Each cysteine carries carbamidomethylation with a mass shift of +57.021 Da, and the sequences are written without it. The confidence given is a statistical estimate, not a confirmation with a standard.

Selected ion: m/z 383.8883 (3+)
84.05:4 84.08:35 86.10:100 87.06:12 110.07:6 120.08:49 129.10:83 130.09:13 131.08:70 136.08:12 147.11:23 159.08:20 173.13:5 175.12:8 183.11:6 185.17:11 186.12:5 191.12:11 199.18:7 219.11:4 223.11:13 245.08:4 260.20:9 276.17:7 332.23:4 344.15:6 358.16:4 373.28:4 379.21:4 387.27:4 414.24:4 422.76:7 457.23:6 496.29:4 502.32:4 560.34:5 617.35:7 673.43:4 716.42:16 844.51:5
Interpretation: SAFKVDELIK (prob. 99%)
Monoisotopic mass: 1148.6441 Da | Intensity explained: 83% | Protein match: Ribosomal RNA large subunit methyltransferase E (rlmE, Q1D841) | Taxon: Myxococcus xanthus | Precursor neutral mass: 1148.643 Da
Explained peaks: y1 +K at 147.11, y2 +I at 260.20, y3 +L at 373.28, y4 +E at 502.32, y5 +D at 617.35, y6 +V at 716.42, y7 +K at 844.51, y7++ at 422.76, y8++ +F at 496.29, b2 +SA at 159.08, y1-H2O at 129.10, y1-NH3 at 130.09, y7-NH3++ at 414.24, a2 at 131.08, AF-CO internal at 191.12, AF internal at 219.11, DE internal at 245.08, FK internal at 276.17, VDE internal at 344.15, DEL internal at 358.16, VDEL internal at 457.23, imm(E-H2O) at 84.05, imm(K-NH3) at 84.08, imm(L/I) at 86.10, imm(F) at 120.08

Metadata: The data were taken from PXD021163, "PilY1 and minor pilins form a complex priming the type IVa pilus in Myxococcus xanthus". The sample analysed here came from Myxococcus xanthus DK 1622. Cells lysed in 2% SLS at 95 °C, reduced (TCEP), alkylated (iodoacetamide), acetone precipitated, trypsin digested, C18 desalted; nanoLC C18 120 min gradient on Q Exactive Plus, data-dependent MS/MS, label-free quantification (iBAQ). The proteins underwent trypsin digestion.